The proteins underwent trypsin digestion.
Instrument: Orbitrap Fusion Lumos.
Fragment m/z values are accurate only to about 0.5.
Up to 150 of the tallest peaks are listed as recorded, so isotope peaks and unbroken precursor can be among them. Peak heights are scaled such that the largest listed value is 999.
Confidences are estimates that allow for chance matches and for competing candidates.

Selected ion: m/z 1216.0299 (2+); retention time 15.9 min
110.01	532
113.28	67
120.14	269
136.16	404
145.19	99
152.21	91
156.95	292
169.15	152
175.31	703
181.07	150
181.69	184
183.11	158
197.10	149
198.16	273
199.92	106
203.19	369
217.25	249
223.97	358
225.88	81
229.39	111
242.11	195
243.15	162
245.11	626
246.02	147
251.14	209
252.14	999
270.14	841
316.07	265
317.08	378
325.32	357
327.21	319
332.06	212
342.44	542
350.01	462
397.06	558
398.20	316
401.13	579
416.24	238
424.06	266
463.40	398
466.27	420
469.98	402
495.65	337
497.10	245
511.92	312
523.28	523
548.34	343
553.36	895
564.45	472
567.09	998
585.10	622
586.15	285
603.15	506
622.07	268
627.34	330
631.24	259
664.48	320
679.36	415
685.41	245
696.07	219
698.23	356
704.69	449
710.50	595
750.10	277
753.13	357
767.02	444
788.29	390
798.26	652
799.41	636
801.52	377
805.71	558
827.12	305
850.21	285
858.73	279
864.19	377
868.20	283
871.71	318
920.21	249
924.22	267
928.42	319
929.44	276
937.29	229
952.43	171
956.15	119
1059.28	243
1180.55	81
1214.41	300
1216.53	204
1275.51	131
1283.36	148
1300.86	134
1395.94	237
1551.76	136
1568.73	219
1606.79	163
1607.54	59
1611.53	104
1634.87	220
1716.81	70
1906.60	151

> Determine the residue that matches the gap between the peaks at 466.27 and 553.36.
The spacing comes out at 87.09. That corresponds to serine (S), residue mass 87.03.

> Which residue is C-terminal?
R, arginine.

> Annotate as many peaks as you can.
* 175.31 = y1
* 466.27 = y4
* 553.36 = y5
* 928.42 = y8
* 1300.86 = y12
* 1568.73 = y14
* 858.73 = y15^2+
* 924.22 = y16^2+
* 245.11 = b2
* 316.07 = b3
* 585.10 = b6
* 1275.51 = b12
* 696.07 = b13^2+
* 1634.87 = b15
* 1551.76 = y14-NH3
* 698.23 = b7-H2O
* 217.25 = a2
* 110.01 = imm. H
* 120.14 = imm. F
* 586.15 = b6 isotope

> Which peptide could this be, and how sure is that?
DEAPTAMFMHSGDIMIMSGFSR [99%]

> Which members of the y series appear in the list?
y1, y4, y5, y8, y12, y14, y15 and y16.

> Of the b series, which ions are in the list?
b2, b3, b6, b12, b13 and b15.

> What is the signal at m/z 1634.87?
The signal at m/z 1634.87 is annotated b15: the first 15 residues (DEAPTAMFMHSGDIM), charge 1+.

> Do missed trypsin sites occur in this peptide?
Zero missed sites.